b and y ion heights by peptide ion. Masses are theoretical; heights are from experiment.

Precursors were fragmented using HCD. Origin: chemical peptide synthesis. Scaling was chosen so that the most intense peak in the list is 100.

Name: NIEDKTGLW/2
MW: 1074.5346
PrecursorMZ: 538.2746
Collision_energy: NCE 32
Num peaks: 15
205.097 35 y1
228.134 28 b2
318.181 5 y2
357.177 5 b3
472.204 2 b4
476.250 6 y4
481.253 1 y8²⁺
600.299 2 b5
604.345 12 y5
701.346 3 b6
719.372 34 y6
758.368 4 b7
848.415 100 y7
871.452 7 b8
961.499 2 y8

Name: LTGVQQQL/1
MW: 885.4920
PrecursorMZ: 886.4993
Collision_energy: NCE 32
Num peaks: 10
132.102 16 y1
215.139 58 b2
260.160 69 y2
272.160 45 b3
371.229 79 b4
499.287 88 b5
627.346 100 b6
672.367 7 y6
755.405 46 b7
773.415 13 y7

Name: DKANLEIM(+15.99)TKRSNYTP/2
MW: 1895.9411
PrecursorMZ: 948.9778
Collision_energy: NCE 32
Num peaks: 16
116.071 13 y1
217.118 11 y2
244.129 23 b2
315.166 15 b3
429.209 14 b4
542.293 13 b5
671.336 17 b6
737.358 14 y6
784.420 18 b7
827.417 18 y14²⁺
840.922 21 b14²⁺
865.453 20 y7
891.446 100 b15²⁺
966.500 24 y8
1226.620 18 y10
1355.662 25 y11

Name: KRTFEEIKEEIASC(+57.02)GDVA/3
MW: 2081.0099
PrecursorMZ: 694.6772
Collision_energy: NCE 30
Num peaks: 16
189.123 12 y2
452.748 2 b7²⁺
516.795 3 b8²⁺
581.317 6 b9²⁺
645.838 7 b10²⁺
662.362 5 b5
702.380 19 b11²⁺
737.899 29 b12²⁺
781.415 24 b13²⁺
791.405 8 b6
861.430 5 b14²⁺
889.941 5 b15²⁺
904.489 9 b7
947.454 100 b16²⁺
1032.584 6 b8
1290.669 2 b10

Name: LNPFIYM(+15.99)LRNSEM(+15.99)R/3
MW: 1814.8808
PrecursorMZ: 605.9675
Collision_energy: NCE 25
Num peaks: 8
228.134 22 b2
322.154 1 y2
534.750 1 y8²⁺
616.282 17 y9²⁺
672.824 21 y10²⁺
746.358 13 y11²⁺
794.884 100 y12²⁺
851.906 3 y13²⁺

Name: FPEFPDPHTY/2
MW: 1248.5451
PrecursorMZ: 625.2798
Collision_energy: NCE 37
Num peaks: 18
182.081 46 y1
245.128 44 b2
283.129 14 y2
365.164 4 y6²⁺
374.171 98 b3
420.188 35 y3
484.219 2 b8²⁺
503.219 2 y8²⁺
517.241 100 y4
521.239 16 b4
551.746 1 y9²⁺
632.267 3 y5
729.320 22 y6
733.319 13 b6
830.372 2 b7
876.389 16 y7
1005.431 4 y8
1102.484 2 y9

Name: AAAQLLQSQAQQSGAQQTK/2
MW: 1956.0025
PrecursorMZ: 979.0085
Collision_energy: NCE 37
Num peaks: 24
143.081 72 b2
147.113 13 y1
214.119 59 b3
248.160 30 y2
342.177 94 b4
376.219 32 y3
455.261 83 b5
488.246 10 y9²⁺
504.278 35 y4
568.345 25 b6
575.315 32 y5
632.336 68 y6
696.404 6 b7
719.368 100 y7
783.436 3 b8
847.427 29 y8
911.495 3 b9
975.485 19 y9
1046.522 43 y10
1174.581 14 y11
1261.613 48 y12
1389.672 16 y13
1502.756 16 y14
1615.840 4 y15

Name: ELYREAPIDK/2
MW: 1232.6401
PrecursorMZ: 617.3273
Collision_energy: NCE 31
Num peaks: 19
147.113 55 y1
243.134 6 b2
262.140 100 y2
375.224 4 y3
381.693 10 b6²⁺
430.219 12 b7²⁺
472.277 28 y4
496.264 9 y8²⁺
543.314 10 y5
552.806 15 y9²⁺
562.298 6 b4
672.356 5 y6
691.341 15 b5
762.378 54 b6
828.457 5 y7
859.431 4 b7
972.515 45 b8
991.521 7 y8
1087.542 47 b9

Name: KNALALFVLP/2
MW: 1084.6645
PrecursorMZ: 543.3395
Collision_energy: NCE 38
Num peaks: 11
116.071 100 y1
229.155 23 y2
243.145 3 b2
314.182 3 b3
379.732 2 b7²⁺
427.266 6 b4
498.303 9 b5
611.388 31 b6
758.456 54 b7
857.524 34 b8
970.608 4 b9

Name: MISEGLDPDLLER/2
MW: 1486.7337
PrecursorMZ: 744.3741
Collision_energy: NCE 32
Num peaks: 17
175.119 10 y1
245.132 18 b2
304.162 3 y2
332.164 9 b3
371.708 2 y6²⁺
417.246 4 y3
429.222 2 y7²⁺
518.228 3 b5
530.330 16 y4
645.357 2 y5
742.409 100 y6
857.436 21 y7
970.520 9 y8
1027.542 27 y9
1156.584 9 y10
1243.616 45 y11
1356.701 2 y12

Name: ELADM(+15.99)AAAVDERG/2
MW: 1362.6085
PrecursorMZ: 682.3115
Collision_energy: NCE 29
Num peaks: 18
232.140 9 y2
243.134 8 b2
314.171 9 b3
361.183 63 y3
429.198 13 b4
468.216 12 y9²⁺
476.210 54 y4
525.730 5 y10²⁺
561.248 2 y11²⁺
575.278 43 y5
576.233 7 b5
646.315 93 y6
717.353 100 y7
788.390 81 y8
888.413 2 b9
935.425 28 y9
1050.452 43 y10
1121.489 6 y11